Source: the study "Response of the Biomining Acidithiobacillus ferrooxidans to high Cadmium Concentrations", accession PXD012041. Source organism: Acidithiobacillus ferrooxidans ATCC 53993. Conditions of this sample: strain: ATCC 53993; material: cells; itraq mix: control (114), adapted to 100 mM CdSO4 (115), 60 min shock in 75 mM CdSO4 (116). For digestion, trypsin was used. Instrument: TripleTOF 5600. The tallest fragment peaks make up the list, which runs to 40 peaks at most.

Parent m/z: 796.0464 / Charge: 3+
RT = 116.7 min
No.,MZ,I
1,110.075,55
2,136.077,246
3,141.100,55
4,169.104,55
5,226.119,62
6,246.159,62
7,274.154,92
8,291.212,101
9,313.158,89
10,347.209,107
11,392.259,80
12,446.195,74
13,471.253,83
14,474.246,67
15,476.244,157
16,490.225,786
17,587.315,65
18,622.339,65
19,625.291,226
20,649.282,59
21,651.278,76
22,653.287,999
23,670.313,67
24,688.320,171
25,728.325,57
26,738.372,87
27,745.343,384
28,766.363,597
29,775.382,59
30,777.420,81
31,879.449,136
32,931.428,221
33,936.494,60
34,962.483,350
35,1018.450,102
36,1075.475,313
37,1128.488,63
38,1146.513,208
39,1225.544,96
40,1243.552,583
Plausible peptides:
1. [+144.1021]-ETDYILTYPAGSWGPDEATR [very high, 99%]
PTMs: an iTRAQ 4-plex tag on the N-terminus | Formula: C104[13C]3H156N25[15N]O36 | Matched intensity: 85% | Bonds covered: 14 of 19 | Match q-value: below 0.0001 | Organism: Acidithiobacillus ferrooxidans | Observed mass: 2385.117 Da
Matched peaks: 136.077 (imm. Y), 226.119 (internal PAG), 246.159 (a1), 274.154 (b1), 347.209 (y3), 476.244 (y4), 490.225 (b3), 625.291 (a4), 653.287 (b4), 670.313 (y6-H2O), 688.320 (y6), 728.325 (y7-NH3), 738.372 (a5), 745.343 (y7), 766.363 (b5), 879.449 (b6), 931.428 (y8), 962.483 (b7-H2O), 1018.450 (y9), 1075.475 (y10), 1128.488 (y11-H2O), 1146.513 (y11), 1225.544 (y12-H2O), 1243.552 (y12)